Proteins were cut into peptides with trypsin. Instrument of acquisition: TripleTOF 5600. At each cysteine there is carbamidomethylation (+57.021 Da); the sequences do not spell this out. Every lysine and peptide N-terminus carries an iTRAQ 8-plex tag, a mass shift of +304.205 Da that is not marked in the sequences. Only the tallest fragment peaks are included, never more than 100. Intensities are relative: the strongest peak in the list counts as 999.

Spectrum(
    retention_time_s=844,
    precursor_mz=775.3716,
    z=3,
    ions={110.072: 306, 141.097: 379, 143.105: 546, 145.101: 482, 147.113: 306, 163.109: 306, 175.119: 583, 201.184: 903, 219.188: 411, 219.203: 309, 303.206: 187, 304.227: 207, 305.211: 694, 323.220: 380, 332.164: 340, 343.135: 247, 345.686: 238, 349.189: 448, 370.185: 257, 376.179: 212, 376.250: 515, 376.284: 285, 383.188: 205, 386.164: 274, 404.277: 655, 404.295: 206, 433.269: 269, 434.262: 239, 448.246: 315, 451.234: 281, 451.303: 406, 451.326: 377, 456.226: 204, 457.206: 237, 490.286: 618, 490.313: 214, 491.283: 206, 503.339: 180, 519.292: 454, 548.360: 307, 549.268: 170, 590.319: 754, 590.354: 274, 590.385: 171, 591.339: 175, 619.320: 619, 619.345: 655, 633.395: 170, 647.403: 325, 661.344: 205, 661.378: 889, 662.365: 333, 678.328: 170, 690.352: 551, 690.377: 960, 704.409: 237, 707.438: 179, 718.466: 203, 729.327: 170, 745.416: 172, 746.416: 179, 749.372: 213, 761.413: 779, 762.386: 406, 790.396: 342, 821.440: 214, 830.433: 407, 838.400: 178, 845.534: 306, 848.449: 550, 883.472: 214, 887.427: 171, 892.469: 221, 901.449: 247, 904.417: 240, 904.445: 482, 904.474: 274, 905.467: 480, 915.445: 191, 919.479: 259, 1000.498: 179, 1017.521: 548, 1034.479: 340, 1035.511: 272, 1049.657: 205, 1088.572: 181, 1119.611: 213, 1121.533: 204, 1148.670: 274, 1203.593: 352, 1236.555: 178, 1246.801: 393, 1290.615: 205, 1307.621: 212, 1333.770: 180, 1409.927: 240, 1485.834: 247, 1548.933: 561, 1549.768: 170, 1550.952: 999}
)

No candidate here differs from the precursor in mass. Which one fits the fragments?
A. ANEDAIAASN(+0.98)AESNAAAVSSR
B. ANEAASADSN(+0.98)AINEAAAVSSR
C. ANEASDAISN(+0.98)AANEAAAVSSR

The peptide is ANEAASADSN(+0.98)AINEAAAVSSR (B).

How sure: 0.99
Assignments:
* 175.119 = y1
* 305.211 = intact tag
* 349.189 = y3
* 376.250 = b1
* 386.164 = internal NEAA
* 448.246 = y4
* 490.286 = b2
* 519.292 = y5
* 590.319 = y6
* 591.339 = a3
* 619.345 = b3
* 690.377 = b4
* 761.413 = b5
* 790.396 = y8
* 830.433 = b6-H2O
* 848.449 = b6
* 887.427 = y9-NH3
* 904.445 = y9
* 919.479 = b7
* 1000.498 = y10-NH3
* 1017.521 = y10
* 1088.572 = y11
* 1121.533 = b9
* 1203.593 = y12
* 1236.555 = b10
* 1290.615 = y13
* 1307.621 = b11